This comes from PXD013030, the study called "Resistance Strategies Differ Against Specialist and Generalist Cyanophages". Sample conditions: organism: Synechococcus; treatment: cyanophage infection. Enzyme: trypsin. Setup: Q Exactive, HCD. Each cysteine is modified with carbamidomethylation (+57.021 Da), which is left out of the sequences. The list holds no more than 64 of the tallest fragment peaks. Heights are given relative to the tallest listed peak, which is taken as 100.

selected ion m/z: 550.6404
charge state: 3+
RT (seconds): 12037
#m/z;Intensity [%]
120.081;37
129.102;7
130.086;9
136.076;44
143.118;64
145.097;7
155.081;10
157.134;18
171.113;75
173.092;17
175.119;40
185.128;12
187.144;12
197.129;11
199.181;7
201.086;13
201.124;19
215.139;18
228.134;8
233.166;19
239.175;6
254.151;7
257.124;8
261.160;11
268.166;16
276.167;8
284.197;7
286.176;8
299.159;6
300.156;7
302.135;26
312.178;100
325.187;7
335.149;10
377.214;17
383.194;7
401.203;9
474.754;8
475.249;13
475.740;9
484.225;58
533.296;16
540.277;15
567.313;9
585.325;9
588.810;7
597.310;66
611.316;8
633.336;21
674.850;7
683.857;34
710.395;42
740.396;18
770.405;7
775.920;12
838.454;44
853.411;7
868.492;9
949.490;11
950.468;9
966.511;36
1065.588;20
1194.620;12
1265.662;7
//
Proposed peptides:
* VALTAEVQQLLGDHR: 50%
* VAITAEVQQLLGDHR: 50%
I/L variants: identical fragment masses.
Precursor neutral mass: 1648.899 Da
Labelled peaks for the leading candidate:
143.118	a2
145.097	int. TA-CO
155.081	int. TA-H2O
157.134	int. AL-CO
171.113	b2
173.092	int. TA
175.119	y1
185.128	int. AL
187.144	int. LT-CO
197.129	int. LT-H2O
201.086	int. AE
215.139	int. LT
228.134	int. VQ
257.124	int. QQ
268.166	int. ALT-H2O
284.197	b3
286.176	int. ALT
299.159	y5^2+
300.156	int. AEV
302.135	int. TAE
312.178	y2
401.203	int. TAEV
474.754	y8-H2O^2+
475.249	y8-NH3^2+
484.225	y4
533.296	y9^2+
567.313	b6-H2O
585.325	b6
588.810	y10-H2O^2+
597.310	y5
633.336	y11^2+
674.850	y12-H2O^2+
683.857	y12^2+
710.395	y6
740.396	y13^2+
775.920	y14^2+
838.454	y7
949.490	y8-NH3
966.511	y8
1065.588	y9
1194.620	y10
1265.662	y11